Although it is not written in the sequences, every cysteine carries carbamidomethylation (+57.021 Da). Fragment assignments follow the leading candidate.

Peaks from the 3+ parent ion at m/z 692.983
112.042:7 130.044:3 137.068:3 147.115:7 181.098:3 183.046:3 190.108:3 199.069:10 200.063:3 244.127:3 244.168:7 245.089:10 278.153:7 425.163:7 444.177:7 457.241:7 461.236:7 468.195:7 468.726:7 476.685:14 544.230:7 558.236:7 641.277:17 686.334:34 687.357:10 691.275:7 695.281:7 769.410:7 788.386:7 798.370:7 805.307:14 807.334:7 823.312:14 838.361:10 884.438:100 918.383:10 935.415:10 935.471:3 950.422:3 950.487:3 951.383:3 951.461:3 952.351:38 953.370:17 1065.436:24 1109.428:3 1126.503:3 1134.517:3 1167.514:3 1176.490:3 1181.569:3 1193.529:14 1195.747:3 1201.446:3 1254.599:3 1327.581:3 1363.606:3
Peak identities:
y1 +K: 147.115
y2 +P: 244.168
y6: 686.334
y8 +PT: 884.438
y11 +ELQ: 1254.599
b7: 823.312
b8 +E: 952.351
b8^2+: 476.685
b9 +L: 1065.436
b10 +Q: 1193.529
b6-H2O: 691.275
b7-H2O: 805.307
b10-NH3: 1176.490
int(PTPESE): 641.277
Sequences that fit: {"[+42.0106]-SEPESHNELQPTPESEPK": 0.90}
Mods: acetylation on the N-terminus; Elemental formula: C87H133N23O36; Intensity explained: 55%; Cleavages seen: 7 of 17; From protein: Protein HLB1 (LOC101491850, A0A1S2XY62); Organism: Cicer arietinum; Observed mass: 2075.927 Da; Residues the ladder does not order: S1-N7, P11-T12, P13-E16

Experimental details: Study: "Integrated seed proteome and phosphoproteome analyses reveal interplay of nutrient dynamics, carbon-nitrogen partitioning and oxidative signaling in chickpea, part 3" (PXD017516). organism=Cicer arietinum. The peptides come from proteins digested with trypsin. Mass spectrometer used: TripleTOF 6600.